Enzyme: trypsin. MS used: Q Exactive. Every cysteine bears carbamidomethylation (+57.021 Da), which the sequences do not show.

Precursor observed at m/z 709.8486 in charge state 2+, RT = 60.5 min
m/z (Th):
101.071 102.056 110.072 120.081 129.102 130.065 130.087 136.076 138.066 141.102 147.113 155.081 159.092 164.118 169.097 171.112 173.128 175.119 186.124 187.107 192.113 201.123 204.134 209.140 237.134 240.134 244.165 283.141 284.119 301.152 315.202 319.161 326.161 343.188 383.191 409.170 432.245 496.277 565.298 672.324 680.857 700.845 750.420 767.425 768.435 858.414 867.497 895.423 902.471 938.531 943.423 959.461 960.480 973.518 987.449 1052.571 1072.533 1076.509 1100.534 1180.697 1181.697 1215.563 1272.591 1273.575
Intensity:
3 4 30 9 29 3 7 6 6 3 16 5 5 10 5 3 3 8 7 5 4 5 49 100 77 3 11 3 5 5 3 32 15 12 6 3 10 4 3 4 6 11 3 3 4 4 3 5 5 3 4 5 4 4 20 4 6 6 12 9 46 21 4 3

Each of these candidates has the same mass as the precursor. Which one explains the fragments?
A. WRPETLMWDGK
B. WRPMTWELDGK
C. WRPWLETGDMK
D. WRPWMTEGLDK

WRPMTWELDGK, option B.

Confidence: 99%
Ions assigned: imm. E at 102.056; y1-H2O+ at 129.102; y1-NH3+ at 130.087; y1+ at 147.113; imm. W at 159.092; y2-H2O+ at 186.124; y2-NH3+ at 187.107; y2+ at 204.134; y3-H2O+ at 301.152; y3+ at 319.161; b2-NH3+ at 326.161; b2+ at 343.188; y4+ at 432.245; b5+ at 672.324; precursor-H2O++ at 700.845; b6+ at 858.414; a7+ at 959.461; b7+ at 987.449; a8+ at 1072.533; y9+ at 1076.509; b8+ at 1100.534; b9+ at 1215.563; b10+ at 1272.591